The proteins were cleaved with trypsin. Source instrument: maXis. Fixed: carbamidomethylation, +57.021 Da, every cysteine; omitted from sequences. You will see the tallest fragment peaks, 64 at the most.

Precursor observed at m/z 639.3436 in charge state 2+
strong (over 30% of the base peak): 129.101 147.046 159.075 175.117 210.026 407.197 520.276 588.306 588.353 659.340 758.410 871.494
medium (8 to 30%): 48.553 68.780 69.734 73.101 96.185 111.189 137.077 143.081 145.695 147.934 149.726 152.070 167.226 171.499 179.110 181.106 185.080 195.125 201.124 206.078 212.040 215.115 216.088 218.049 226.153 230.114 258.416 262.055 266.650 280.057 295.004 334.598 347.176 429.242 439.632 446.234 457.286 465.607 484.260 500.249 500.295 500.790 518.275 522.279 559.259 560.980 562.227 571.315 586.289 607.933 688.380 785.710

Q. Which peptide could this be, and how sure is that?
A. YDKLVAAAAAER
Est. probability: 0.99

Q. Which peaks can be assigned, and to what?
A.
- 758.410: y(8)
- 659.340: y(7)
- 520.276: b(4)
- 175.117: y(1)
- 871.494: y(9)
- 588.306: y(6)
- 407.197: b(3)
- 500.295: y(10)^2
- 446.234: y(4)
- 500.249: y(5)-NH3

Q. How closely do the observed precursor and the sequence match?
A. The computed m/z is 639.3461; the error is therefore -3.8 ppm.

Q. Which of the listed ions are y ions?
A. y1, y4, y6, y7, y8, y9 and y10.